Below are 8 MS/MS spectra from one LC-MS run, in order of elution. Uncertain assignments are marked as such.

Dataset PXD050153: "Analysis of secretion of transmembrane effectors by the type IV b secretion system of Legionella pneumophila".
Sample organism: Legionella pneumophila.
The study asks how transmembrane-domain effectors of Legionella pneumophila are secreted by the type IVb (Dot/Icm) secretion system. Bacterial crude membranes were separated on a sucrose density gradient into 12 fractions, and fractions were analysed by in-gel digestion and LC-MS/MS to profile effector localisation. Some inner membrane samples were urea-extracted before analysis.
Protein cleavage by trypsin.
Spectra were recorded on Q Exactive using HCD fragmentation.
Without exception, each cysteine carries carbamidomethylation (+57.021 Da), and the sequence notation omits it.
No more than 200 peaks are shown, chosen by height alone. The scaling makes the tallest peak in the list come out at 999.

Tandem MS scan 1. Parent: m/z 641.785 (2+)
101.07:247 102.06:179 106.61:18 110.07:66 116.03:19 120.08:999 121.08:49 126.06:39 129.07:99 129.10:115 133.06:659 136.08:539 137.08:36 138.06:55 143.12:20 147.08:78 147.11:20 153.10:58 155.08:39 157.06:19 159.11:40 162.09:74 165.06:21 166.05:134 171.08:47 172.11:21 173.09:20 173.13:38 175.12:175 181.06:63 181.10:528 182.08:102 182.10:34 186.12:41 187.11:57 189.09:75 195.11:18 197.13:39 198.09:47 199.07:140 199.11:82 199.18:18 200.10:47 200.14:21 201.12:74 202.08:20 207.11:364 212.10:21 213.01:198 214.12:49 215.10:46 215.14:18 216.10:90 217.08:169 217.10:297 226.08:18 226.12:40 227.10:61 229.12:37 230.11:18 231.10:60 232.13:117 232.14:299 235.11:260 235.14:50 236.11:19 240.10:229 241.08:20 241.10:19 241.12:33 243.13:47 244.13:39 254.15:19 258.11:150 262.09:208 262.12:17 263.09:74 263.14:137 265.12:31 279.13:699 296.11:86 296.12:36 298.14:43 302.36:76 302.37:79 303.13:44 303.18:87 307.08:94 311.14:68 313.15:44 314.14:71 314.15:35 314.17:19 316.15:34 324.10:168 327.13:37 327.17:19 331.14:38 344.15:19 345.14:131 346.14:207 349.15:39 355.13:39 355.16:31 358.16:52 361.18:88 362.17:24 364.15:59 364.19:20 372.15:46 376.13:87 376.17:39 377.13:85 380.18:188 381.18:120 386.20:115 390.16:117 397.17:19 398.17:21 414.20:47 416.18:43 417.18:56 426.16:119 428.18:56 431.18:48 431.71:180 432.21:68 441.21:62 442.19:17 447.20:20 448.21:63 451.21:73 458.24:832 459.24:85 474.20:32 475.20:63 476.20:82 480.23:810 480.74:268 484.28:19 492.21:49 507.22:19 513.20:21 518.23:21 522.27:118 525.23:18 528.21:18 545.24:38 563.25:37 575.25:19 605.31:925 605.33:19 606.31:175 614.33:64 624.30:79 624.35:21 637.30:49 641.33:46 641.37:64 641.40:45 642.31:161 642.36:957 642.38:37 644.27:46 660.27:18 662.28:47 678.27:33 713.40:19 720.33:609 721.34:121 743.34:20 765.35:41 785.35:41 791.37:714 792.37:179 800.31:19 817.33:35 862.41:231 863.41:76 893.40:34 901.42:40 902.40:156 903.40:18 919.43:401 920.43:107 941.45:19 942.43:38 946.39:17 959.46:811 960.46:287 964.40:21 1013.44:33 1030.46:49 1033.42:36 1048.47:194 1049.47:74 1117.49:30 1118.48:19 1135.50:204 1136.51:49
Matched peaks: -
Putative peptide: not identified

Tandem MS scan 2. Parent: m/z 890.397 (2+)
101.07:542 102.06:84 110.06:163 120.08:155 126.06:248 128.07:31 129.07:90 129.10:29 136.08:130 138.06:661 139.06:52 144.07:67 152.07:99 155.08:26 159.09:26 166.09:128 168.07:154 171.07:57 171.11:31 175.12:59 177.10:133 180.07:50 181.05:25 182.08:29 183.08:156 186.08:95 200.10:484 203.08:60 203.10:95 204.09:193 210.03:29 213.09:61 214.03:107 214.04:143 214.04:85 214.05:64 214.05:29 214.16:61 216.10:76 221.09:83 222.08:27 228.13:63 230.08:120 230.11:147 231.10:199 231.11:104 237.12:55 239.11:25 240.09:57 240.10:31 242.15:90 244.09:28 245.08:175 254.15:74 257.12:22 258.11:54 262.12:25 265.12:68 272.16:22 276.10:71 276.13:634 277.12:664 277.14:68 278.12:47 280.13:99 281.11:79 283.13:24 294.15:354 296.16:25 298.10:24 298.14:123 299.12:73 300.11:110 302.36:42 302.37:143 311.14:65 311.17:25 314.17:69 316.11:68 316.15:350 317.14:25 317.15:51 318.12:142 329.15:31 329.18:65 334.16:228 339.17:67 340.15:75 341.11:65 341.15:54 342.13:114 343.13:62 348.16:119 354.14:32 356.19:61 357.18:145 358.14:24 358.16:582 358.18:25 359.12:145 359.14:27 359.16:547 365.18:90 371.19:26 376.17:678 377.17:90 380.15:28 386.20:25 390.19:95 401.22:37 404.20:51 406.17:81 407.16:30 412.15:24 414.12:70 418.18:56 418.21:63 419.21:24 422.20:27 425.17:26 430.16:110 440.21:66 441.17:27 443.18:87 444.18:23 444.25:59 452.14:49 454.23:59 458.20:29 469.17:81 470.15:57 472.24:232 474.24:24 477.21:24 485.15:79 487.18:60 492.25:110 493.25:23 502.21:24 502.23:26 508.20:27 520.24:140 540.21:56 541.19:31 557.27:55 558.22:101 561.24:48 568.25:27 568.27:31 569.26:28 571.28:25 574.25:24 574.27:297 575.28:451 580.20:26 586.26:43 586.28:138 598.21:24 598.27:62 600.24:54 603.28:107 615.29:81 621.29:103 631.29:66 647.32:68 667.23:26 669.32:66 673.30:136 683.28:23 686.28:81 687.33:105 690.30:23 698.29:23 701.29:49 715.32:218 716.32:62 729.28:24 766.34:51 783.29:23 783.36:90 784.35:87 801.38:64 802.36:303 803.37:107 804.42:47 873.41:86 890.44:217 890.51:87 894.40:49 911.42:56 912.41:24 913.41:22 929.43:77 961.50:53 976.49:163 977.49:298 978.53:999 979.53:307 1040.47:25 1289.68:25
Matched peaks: 166.09: y1 +F, 294.15: y2 +Q, 365.18: y3 +A, 231.10: b2 +TE, 359.16: b3 +Q, 472.24: b4 +L, 586.28: b5 +N, 687.33: b6 +T, 801.38: b7 +N, 929.43: b8 +Q, 276.13: y2-H2O, 277.12: y2-NH3, 348.16: y3-NH3, 213.09: b2-H2O, 341.15: b3-H2O, 342.13: b3-NH3, 454.23: b4-H2O, 568.27: b5-H2O, 569.26: b5-NH3, 669.32: b6-H2O, 783.36: b7-H2O, 784.35: b7-NH3, 911.42: b8-H2O, 912.41: b8-NH3, 1040.47: b9-NH3, 203.10: a2, 444.25: a4, 298.10: internal-DEA-H2O, 311.14: internal-EAQ-H2O, 311.17: internal-LNT-H2O, 316.11: internal-DEA, 329.15: internal-EAQ, 329.18: internal-LNT, 341.11: internal-NDE-H2O, 356.19: internal-QLN, 358.14: internal-QND, 359.12: internal-NDE, 371.19: internal-EQL, 430.16: internal-NDEA, 458.20: internal-NTNQ, 487.18: internal-QNDE, 101.07: Q immonium, 102.06: E immonium, 120.08: F immonium, 277.14: y2-H2O isotope, 278.12: y2-NH3 isotope, 913.41: b8-NH3 isotope
Putative peptide: TEQLNTNQQNDEAQF
Certainty: 0.99

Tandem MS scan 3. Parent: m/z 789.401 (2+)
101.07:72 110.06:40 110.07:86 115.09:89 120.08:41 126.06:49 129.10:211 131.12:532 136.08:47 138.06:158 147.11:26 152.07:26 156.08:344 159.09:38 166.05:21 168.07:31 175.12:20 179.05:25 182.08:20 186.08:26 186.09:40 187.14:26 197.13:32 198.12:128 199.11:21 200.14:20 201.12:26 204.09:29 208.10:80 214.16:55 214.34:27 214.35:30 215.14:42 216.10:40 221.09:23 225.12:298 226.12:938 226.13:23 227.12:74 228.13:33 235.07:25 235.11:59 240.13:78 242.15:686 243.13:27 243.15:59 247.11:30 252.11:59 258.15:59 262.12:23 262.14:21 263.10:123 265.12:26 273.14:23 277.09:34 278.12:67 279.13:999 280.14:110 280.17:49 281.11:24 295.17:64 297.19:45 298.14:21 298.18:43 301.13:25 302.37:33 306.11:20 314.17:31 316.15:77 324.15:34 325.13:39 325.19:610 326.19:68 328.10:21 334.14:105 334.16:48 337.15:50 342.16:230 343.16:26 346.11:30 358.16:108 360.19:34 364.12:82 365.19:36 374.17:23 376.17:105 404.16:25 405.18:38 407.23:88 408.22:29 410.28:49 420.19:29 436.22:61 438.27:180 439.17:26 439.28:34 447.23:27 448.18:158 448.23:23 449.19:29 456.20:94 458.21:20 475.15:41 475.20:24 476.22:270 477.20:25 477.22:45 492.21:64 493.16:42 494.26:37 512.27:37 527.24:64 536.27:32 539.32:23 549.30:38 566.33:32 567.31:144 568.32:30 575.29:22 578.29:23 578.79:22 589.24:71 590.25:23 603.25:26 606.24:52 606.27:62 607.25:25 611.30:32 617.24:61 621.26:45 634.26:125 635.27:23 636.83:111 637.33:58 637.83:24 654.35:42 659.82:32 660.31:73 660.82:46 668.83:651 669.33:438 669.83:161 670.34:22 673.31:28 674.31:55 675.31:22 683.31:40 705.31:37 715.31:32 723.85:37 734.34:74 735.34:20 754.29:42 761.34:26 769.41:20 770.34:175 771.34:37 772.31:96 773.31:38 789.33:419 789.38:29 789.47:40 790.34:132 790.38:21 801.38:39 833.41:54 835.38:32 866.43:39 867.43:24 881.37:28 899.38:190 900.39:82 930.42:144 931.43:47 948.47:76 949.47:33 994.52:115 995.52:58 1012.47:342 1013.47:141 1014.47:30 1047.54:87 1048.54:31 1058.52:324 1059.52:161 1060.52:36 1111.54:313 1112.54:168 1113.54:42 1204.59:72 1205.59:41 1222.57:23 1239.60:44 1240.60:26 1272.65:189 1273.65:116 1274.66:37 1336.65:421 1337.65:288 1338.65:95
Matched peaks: 182.08: y1 +Y, 279.13: y2 +P, 407.23: y3 +K, 536.27: y4 +E, 683.31: y5 +M(+15.99), 770.34: y6 +S, 899.38: y7 +E, 1012.47: y8 +I, 1111.54: y9 +V, 1239.60: y10 +Q, 1336.65: y11 +P, 668.83: y11 2+, 242.15: b2 +LQ, 566.33: b5 +PQV, 835.38: y7-CH4SO, 881.37: y7-H2O, 948.47: y8-CH4SO, 1047.54: y9-CH4SO, 1222.57: y10-NH3, 611.30: y10-H2O 2+, 1272.65: y11-CH4SO, 636.83: y11-CH4SO 2+, 659.82: y11-H2O 2+, 660.31: y11-NH3 2+, 723.85: y12-H2O 2+, 225.12: b2-NH3, 549.30: b5-NH3, 214.16: a2, 325.19: internal-PQV, 346.11: internal-ESM(+15.99)-H2O, 364.12: internal-ESM(+15.99), 405.18: internal-M(+15.99)EK, 438.27: internal-PQVI, 477.20: internal-IESM(+15.99), 492.21: internal-SM(+15.99)EK, 493.16: internal-ESM(+15.99)E, 567.31: internal-PQVIE, 654.35: internal-PQVIES, 101.07: Q immonium, 136.08: Y immonium, 226.13: b2-NH3 isotope, 243.15: b2 isotope, 280.14: y2 isotope, 326.19: internal-PQV isotope, 439.28: internal-PQVI isotope, 568.32: internal-PQVIE isotope, 637.33: y11-CH4SO 2+ isotope, 637.83: y11-CH4SO 2+ 2nd isotope, 660.82: y11-NH3 2+ isotope, 669.33: y11 2+ isotope, 669.83: y11 2+ 2nd isotope, 771.34: y6 isotope, 900.39: y7 isotope, 949.47: y8-CH4SO isotope, 1013.47: y8 isotope, 1014.47: y8 2nd isotope, 1048.54: y9-CH4SO isotope, 1112.54: y9 isotope, 1113.54: y9 2nd isotope, 1240.60: y10 isotope, 1273.65: y11-CH4SO isotope, 1274.66: y11-CH4SO 2nd isotope, 1337.65: y11 isotope, 1338.65: y11 2nd isotope
Putative peptide: LQPQVIESM(+15.99)EKPY
Certainty: 0.99

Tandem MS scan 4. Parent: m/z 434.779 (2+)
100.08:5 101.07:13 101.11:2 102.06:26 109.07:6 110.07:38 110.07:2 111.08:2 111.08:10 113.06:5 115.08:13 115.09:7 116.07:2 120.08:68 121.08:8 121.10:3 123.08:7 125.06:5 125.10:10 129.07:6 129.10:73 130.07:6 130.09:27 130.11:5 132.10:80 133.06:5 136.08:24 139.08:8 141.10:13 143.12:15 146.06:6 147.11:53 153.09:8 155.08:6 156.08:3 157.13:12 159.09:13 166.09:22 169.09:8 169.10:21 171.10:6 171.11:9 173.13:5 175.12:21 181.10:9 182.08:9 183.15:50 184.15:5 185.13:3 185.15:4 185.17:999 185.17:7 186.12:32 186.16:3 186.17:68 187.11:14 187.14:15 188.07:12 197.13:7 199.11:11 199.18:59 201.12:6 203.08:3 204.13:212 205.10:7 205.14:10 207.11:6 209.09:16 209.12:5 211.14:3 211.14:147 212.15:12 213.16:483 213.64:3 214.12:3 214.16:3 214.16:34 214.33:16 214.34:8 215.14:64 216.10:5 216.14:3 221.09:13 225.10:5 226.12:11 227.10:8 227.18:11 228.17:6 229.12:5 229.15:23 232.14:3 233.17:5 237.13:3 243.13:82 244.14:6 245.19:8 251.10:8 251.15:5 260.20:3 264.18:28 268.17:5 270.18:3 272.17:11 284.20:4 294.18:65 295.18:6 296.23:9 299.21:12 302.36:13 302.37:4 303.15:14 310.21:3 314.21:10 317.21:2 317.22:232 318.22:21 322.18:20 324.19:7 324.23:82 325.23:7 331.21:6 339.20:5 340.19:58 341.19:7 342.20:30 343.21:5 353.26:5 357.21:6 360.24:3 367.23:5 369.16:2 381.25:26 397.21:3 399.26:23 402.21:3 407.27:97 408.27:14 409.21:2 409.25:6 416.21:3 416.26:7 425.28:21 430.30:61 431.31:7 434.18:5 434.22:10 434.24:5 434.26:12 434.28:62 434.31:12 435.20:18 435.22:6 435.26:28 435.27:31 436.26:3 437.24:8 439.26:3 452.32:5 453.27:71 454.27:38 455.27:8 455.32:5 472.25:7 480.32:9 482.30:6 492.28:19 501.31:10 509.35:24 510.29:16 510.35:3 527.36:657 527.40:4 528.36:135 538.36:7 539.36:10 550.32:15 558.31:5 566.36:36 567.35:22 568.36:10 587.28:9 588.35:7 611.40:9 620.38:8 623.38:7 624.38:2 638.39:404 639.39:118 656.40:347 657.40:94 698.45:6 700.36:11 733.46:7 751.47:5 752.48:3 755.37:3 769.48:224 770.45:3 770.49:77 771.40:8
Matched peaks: 147.11: y1 +K, 204.13: y2 +G, 317.22: y3 +I, 430.30: y4 +L, 527.36: y5 +P, 264.18: y5 2+, 656.40: y6 +E, 769.48: y7 +L, 213.16: b2 +VL, 342.20: b3 +E, 439.26: b4 +P, 129.10: y1-H2O, 130.09: y1-NH3, 186.12: y2-H2O, 187.11: y2-NH3, 299.21: y3-H2O, 638.39: y6-H2O, 751.47: y7-H2O, 324.19: b3-H2O, 185.17: a2, 314.21: a3, 143.12: internal-IG-CO, 171.11: internal-IG, 183.15: internal-PL-CO, 199.11: internal-EP-CO, 199.18: internal-LI-CO, 209.09: internal-EP-H2O, 211.14: internal-PL, 215.14: internal-LE-CO, 227.10: internal-EP, 227.18: internal-LI, 243.13: internal-LE, 284.20: internal-LIG, 322.18: internal-LEP-H2O, 324.23: internal-PLI, 340.19: internal-LEP, 381.25: internal-PLIG, 453.27: internal-LEPL, 101.11: K immonium, 102.06: E immonium, 130.11: y1-H2O isotope, 184.15: internal-PL-CO isotope, 205.14: y2 isotope, 212.15: internal-PL isotope, 216.14: internal-LE-CO isotope, 244.14: internal-LE isotope, 318.22: y3 isotope, 325.23: internal-PLI isotope, 341.19: internal-LEP isotope, 343.21: b3 isotope, 431.31: y4 isotope, 528.36: y5 isotope, 639.39: y6-H2O isotope, 657.40: y6 isotope, 752.48: y7-H2O isotope, 770.49: y7 isotope
Putative peptide: VLEPLIGK
Certainty: 0.99

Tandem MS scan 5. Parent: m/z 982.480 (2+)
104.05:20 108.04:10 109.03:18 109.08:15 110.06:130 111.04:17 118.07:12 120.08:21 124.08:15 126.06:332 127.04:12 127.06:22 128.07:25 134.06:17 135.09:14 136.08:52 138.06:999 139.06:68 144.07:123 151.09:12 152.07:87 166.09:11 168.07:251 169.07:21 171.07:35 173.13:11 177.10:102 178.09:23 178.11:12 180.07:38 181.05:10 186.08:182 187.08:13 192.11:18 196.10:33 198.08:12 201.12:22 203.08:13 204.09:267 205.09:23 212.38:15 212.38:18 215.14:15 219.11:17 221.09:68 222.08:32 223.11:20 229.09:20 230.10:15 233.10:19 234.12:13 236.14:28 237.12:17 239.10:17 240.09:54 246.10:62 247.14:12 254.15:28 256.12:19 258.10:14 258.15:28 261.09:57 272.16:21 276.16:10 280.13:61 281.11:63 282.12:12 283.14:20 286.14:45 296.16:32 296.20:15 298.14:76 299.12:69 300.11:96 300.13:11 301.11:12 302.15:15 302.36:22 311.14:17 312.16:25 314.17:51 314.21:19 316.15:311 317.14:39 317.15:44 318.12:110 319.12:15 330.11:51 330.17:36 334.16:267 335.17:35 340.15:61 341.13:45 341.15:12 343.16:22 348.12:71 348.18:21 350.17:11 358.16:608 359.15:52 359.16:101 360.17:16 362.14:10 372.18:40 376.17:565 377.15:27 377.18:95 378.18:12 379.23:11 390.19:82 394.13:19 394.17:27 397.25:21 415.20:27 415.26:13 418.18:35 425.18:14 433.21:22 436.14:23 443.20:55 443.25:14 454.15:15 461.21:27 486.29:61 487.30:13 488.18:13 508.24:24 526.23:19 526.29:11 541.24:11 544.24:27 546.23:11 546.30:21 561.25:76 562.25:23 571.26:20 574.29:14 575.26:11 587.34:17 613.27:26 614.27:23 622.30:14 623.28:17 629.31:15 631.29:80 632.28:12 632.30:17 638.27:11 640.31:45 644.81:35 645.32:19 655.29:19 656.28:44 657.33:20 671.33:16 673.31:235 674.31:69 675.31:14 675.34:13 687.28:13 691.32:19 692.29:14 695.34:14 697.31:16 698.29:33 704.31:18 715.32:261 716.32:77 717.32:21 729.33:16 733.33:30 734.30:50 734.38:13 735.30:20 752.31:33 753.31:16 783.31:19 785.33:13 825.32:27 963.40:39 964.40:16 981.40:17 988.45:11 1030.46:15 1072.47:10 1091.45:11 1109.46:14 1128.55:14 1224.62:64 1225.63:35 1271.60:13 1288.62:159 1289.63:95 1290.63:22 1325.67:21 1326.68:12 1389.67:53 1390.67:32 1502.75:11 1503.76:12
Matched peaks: 276.16: y2 +EK, 486.29: y4 +PL, 587.34: y5 +T, 734.38: y6 +M(+15.99), 1288.62: y11, 644.81: y11 2+, 1389.67: y12 +T, 695.34: y12 2+, 1502.75: y13 +L, 261.09: b2 +ME, 348.12: b3 +S, 461.21: b4 +L, 574.29: b5 +L, 675.34: b6 +T, 258.15: y2-H2O, 1224.62: y11-CH4SO, 1271.60: y11-NH3, 1325.67: y12-CH4SO, 330.11: b3-H2O, 443.20: b4-H2O, 657.33: b6-H2O, 233.10: a2, 433.21: a4, 546.30: a5, 104.05: M immonium, 487.30: y4 isotope, 645.32: y11 2+ isotope, 1225.63: y11-CH4SO isotope, 1289.63: y11 isotope, 1290.63: y11 2nd isotope, 1326.68: y12-CH4SO isotope, 1390.67: y12 isotope, 1503.76: y13 isotope
Putative peptide: MESLLTPNNTQM(+15.99)TPLEK with an M+1 precursor
Certainty: 0.75

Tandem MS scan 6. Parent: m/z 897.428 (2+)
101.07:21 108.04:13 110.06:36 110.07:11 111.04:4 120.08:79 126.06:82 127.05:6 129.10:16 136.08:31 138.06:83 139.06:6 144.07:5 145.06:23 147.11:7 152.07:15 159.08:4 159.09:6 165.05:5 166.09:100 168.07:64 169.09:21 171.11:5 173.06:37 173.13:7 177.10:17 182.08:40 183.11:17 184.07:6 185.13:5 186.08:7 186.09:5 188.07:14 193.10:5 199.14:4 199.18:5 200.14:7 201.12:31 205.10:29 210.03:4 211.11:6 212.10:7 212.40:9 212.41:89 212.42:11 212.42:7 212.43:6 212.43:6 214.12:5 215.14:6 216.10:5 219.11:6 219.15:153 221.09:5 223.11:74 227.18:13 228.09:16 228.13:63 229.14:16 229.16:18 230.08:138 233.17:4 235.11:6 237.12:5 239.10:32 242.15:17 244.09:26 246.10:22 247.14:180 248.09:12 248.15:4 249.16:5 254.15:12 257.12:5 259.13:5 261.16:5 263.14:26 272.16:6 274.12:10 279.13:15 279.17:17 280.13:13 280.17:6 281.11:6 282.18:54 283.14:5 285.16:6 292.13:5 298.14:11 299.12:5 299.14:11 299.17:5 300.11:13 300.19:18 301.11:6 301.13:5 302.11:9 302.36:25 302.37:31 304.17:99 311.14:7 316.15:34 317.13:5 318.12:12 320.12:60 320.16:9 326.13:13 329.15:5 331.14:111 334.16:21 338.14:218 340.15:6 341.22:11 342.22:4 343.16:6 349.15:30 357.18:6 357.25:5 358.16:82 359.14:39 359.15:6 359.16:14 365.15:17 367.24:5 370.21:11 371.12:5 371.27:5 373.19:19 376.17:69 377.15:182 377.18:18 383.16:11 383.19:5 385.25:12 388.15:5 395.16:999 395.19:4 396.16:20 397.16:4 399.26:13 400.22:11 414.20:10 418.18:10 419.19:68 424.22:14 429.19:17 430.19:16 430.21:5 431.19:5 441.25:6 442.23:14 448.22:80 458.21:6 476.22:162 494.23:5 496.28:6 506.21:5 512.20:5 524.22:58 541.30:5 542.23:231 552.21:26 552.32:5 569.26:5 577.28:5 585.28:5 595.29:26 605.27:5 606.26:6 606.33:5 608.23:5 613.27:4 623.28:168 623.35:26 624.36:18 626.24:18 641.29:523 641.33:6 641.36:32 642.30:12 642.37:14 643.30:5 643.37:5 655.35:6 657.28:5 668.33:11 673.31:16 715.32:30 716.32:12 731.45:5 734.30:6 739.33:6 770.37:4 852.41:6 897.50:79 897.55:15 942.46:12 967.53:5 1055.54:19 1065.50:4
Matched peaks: 182.08: y1 +Y, 239.10: y2 +G, 326.13: y3 +S, 383.16: y4 +G, 512.20: y5 +E, 626.24: y6 +N, 739.33: y7 +L, 852.41: y8 +L, 201.12: b2 +VT, 300.19: b3 +V, 399.26: b4 +V, 942.46: b9, 1055.54: b10 +L, 221.09: y2-H2O, 365.15: y4-H2O, 608.23: y6-H2O, 183.11: b2-H2O, 282.18: b3-H2O, 496.28: b5-H2O, 173.13: a2, 371.27: a4, 101.07: Q immonium, 136.08: Y immonium
Putative peptide: VTVVDQDGQLLNEGSGY
Certainty: 0.90

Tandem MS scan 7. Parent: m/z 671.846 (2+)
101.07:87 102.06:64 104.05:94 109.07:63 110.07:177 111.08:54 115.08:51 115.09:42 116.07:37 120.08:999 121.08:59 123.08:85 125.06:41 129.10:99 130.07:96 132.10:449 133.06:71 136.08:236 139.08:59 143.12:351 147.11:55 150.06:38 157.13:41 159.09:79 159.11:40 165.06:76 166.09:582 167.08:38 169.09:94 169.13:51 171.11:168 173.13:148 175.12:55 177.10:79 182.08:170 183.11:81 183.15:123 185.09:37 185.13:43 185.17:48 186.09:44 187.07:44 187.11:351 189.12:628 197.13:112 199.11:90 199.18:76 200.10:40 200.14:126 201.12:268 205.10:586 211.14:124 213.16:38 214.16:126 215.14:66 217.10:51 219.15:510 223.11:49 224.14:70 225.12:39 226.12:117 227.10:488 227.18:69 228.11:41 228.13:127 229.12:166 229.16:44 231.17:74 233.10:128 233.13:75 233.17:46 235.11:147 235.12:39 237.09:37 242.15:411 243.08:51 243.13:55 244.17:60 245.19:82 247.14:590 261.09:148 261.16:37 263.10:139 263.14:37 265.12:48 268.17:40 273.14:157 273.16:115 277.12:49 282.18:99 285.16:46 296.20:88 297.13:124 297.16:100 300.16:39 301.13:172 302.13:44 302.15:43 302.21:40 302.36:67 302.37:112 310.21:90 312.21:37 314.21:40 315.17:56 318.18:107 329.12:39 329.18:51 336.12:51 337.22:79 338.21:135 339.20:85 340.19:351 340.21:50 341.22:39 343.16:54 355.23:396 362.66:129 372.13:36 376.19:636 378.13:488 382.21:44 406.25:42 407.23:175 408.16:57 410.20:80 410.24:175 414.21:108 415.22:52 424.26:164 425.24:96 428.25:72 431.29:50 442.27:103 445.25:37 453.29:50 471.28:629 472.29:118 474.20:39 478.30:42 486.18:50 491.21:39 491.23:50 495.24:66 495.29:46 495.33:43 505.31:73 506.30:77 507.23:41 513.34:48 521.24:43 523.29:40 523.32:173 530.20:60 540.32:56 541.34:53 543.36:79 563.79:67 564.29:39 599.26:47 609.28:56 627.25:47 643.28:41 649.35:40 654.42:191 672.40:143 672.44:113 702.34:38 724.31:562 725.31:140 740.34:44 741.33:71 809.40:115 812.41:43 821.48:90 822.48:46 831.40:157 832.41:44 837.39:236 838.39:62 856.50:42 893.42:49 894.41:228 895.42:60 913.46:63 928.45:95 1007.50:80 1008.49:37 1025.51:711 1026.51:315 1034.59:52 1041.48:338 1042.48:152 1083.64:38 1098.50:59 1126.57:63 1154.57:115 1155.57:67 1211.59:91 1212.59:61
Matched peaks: 132.10: y1 +L, 189.12: y2 +G, 302.21: y3 +L, 831.40: y7, 928.45: y8 +P, 1025.51: y9 +P, 205.10: b2 +FG, 318.18: b3 +L, 649.35: b6 +PPH, 812.41: b7 +Y, 1041.48: b9 +ND, 521.24: b9 2+, 1154.57: b10 +L, 1211.59: b11 +G, 171.11: y2-H2O, 1007.50: y9-H2O, 177.10: a2, 1126.57: a10, 268.17: internal-GLP, 343.16: internal-NDL, 495.24: internal-PPHY, 530.20: internal-HYND, 609.28: internal-PPHYN, 627.25: internal-PHYND, 724.31: internal-PPHYND, 740.34: internal-PHYNDL, 110.07: H immonium, 120.08: F immonium, 136.08: Y immonium, 121.08: F immonium isotope, 725.31: internal-PPHYND isotope, 832.41: y7 isotope, 1008.49: y9-H2O isotope, 1026.51: y9 isotope, 1042.48: b9 isotope, 1155.57: b10 isotope, 1212.59: b11 isotope
Putative peptide: FGLPPHYNDLGL
Certainty: 0.99

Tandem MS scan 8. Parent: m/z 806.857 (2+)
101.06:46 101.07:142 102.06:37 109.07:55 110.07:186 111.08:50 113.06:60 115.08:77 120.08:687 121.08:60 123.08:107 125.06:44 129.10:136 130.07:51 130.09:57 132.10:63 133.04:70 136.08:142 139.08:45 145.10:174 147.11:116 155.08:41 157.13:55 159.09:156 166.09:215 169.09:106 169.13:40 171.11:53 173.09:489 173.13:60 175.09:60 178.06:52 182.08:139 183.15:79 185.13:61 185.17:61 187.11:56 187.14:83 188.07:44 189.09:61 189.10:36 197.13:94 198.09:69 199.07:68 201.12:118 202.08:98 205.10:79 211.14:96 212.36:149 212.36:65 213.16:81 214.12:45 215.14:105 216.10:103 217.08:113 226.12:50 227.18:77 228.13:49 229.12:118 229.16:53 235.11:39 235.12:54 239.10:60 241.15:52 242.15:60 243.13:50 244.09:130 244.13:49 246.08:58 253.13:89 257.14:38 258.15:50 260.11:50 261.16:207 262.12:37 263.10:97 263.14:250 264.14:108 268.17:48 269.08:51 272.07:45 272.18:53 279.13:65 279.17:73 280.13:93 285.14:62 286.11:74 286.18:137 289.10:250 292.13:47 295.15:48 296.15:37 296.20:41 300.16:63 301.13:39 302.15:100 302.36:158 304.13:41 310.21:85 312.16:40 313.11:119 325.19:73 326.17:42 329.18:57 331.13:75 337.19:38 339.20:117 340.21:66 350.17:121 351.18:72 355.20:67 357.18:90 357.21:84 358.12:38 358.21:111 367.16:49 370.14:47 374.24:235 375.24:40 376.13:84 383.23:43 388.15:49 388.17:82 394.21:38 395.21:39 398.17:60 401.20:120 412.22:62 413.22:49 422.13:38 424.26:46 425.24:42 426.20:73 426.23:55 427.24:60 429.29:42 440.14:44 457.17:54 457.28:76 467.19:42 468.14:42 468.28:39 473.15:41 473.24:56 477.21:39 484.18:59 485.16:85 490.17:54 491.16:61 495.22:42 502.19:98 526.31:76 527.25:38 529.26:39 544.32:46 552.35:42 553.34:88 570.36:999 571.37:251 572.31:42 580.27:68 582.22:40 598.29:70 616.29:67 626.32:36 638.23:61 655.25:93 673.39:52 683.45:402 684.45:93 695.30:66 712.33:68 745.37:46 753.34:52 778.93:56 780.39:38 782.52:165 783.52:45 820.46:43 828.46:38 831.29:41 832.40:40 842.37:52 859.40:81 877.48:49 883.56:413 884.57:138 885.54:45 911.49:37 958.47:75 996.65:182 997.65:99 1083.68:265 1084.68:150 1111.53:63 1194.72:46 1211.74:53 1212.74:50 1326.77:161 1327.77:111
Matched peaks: 166.09: y1 +F, 280.13: y2 +N, 367.16: y3 +S, 495.22: y4 +Q, 655.25: y5 +C, 1111.53: y9, 217.08: b2 +DT, 331.13: b3 +N, 388.15: b4 +G, 502.19: b5 +N, 712.33: b7 +PL, 859.40: b8 +F, 958.47: b9 +V, 262.12: y2-H2O, 263.10: y2-NH3, 477.21: y4-H2O, 638.23: y5-NH3, 199.07: b2-H2O, 313.11: b3-H2O, 370.14: b4-H2O, 484.18: b5-H2O, 485.16: b5-NH3, 582.22: b6-NH3, 695.30: b7-NH3, 842.37: b8-NH3, 189.09: a2, 101.07: Q immonium, 120.08: F immonium, 133.04: C(cam) immonium, 121.08: F immonium isotope
Putative peptide: DTNGNPLFVCQSNF
Certainty: 0.99